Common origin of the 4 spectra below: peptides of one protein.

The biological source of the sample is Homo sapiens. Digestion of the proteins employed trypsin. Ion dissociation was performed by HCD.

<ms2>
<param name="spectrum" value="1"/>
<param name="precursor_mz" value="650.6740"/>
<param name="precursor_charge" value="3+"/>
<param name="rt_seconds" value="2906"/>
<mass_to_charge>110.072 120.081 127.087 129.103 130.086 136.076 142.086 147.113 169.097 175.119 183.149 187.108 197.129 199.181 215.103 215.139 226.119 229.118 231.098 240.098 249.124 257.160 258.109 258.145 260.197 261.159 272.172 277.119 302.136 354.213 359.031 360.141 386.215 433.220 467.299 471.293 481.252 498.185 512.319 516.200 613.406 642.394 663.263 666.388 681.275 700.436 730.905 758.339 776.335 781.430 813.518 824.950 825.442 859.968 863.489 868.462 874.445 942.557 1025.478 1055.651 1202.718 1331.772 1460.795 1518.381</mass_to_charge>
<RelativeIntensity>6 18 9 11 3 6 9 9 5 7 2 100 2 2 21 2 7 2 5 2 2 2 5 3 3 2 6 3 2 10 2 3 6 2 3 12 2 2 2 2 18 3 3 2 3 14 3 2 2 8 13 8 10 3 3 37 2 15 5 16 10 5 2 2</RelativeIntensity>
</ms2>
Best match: DVSSTEEFLELSPQKLK, near certain
Peak identities: 120.081: Imm-F; 129.103: y1-H2O+; 130.086: y1-NH3+; 147.113: y1+; 187.108: a2+; 215.103: b2+; 226.119: internal PQ; 231.098: internal TE; 249.124: internal EF-CO; 257.160: internal QK; 260.197: y2+; 261.159: internal FL; 277.119: internal EF; 302.136: b3+; 354.213: internal PQK; 360.141: internal TEE; 467.299: internal PQKL; 613.406: y5+; 666.388: y11++; 700.436: y6+; 730.905: y12++; 781.430: y13++; 813.518: y7+; 824.950: y14++; 868.462: y15++; 942.557: y8+; 1055.651: y9+; 1202.718: y10+; 1331.772: y11+; 1460.795: y12+

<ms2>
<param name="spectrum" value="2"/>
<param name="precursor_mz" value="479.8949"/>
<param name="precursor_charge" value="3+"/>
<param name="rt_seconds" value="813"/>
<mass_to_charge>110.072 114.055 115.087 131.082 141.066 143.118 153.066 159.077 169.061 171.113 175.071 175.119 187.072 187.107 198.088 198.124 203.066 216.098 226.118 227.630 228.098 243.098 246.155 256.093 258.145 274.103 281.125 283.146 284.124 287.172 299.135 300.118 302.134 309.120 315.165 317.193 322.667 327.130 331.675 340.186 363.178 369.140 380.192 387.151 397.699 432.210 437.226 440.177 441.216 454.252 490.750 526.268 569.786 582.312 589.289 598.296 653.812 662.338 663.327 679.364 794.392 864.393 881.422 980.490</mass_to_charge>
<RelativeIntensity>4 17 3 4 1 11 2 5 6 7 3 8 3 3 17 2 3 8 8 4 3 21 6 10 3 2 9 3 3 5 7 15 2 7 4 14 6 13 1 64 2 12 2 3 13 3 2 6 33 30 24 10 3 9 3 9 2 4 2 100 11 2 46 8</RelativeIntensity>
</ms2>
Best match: (ac)-AEGSAVSDPQHAAR, near certain
Peak identities: 110.072: Imm-H; 114.055: b1+; 131.082: internal SA-CO; 141.066: internal SA-H2O; 143.118: internal AV-CO; 159.077: internal SA; 169.061: internal EG-H2O; 171.113: internal AV; 175.071: internal SD-CO; 175.119: y1+; 187.072: internal EG; 187.107: internal VS; 198.088: internal GSA-H2O; 198.124: internal PQ-CO; 203.066: internal SD; 216.098: internal GSA; 226.118: internal PQ; 227.630: y4++; 243.098: b2+; 246.155: y2+; 256.093: internal EGS-H2O; 258.145: internal SAV; 274.103: internal EGS; 283.146: y5-NH3++; 284.124: internal VSD-H2O; 300.118: b3+; 302.134: internal VSD; 315.165: internal GSAV; 317.193: y3+; 331.675: y6-NH3++; 340.186: y6++; 363.178: internal PQH; 369.140: b4-H2O+; 380.192: y11+++; 387.151: b4+; 397.699: y7++; 432.210: y8-H2O++; 437.226: y4-NH3+; 440.177: b5-H2O+; 441.216: y8++; 454.252: y4+; 490.750: y9++; 526.268: y10++; 569.786: y11++; 582.312: y5+; 589.289: y12-H2O++; 598.296: y12++; 653.812: y13-H2O++; 662.338: y6-NH3+; 679.364: y6+; 794.392: y7+; 864.393: y8-NH3+; 881.422: y8+; 980.490: y9+

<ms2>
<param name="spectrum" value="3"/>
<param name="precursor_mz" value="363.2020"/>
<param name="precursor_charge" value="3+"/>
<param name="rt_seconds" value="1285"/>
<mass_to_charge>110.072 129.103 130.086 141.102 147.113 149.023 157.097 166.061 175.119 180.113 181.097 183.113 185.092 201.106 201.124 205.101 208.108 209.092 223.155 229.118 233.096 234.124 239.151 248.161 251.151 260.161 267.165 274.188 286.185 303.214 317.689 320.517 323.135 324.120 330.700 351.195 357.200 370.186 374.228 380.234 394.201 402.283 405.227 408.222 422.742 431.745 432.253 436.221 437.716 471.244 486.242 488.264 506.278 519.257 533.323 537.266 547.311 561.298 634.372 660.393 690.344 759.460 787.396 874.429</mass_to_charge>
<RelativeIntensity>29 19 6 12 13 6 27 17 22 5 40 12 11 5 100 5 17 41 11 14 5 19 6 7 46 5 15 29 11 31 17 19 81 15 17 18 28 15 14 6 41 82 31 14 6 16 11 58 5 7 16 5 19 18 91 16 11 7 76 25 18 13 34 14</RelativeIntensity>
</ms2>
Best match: QPDLTMVRK, near certain
Peak identities: 129.103: y1-H2O+; 130.086: y1-NH3+; 147.113: y1+; 201.124: internal DL-CO; 205.101: internal TM-CO; 208.108: b2-H2O+; 209.092: b2-NH3+; 229.118: internal DL; 233.096: internal TM; 267.165: y4++; 286.185: y2-NH3+; 303.214: y2+; 317.689: y5++; 320.517: y8+++; 323.135: b3-H2O+; 324.120: b3-NH3+; 357.200: parent-H2O+++; 374.228: y6++; 402.283: y3+; 422.742: y7-H2O++; 431.745: y7++; 436.221: b4-H2O+; 471.244: b8++; 488.264: internal TMVR; 533.323: y4+; 537.266: b5-H2O+; 634.372: y5+

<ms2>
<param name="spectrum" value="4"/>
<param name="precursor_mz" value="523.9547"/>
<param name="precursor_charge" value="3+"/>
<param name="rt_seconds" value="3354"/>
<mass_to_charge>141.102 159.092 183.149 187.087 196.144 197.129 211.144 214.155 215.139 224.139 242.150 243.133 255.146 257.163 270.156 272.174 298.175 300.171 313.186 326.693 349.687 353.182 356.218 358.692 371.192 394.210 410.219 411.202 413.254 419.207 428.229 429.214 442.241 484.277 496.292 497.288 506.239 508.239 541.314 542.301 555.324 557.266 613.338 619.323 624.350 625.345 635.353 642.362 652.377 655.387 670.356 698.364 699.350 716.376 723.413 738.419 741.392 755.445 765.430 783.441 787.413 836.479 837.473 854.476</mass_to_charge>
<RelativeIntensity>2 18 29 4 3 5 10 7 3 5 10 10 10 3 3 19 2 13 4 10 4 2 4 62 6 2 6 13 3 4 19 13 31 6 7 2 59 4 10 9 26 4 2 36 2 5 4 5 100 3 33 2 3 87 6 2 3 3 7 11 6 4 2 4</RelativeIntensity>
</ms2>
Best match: QLWIELAPLSM(ox)PR, near certain
Peak identities: 159.092: Imm-W; 183.149: internal PL-CO; 211.144: internal PL; 214.155: a2+; 215.139: internal IE-CO; 224.139: b2-H2O+; 242.150: b2+; 243.133: internal IE; 255.146: y2-NH3+; 272.174: y2+; 298.175: internal PLS; 300.171: internal LW; 326.693: y6-CH4SO++; 349.687: y6-H2O++; 356.218: internal IEL; 358.692: y6++; 394.210: y7++; 410.219: b3-H2O+; 411.202: b3-NH3+; 413.254: internal LWI; 419.207: y3+; 428.229: b3+; 429.214: internal WIE; 442.241: y8-NH3++; 506.239: y4+; 541.314: b4+; 542.301: internal LWIE; 555.324: y5-CH4SO+; 619.323: y5+; 642.362: a5+; 652.377: y6-CH4SO+; 670.356: b5+; 698.364: y6-H2O+; 699.350: y6-NH3+; 716.376: y6+; 723.413: y7-CH4SO+; 755.445: a6+; 765.430: b6-H2O+; 783.441: b6+; 787.413: y7+; 854.476: b7+

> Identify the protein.
Gigaxonin (GAN, Q9H2C0).

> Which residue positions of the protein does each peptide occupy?
AEGSAVSDPQHAAR (2-15), DVSSTEEFLELSPQKLK (163-179), QLWIELAPLSMPR (304-316), QPDLTMVRK (404-412).

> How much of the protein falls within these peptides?
They account for 53 of the protein's 597 residues (9%).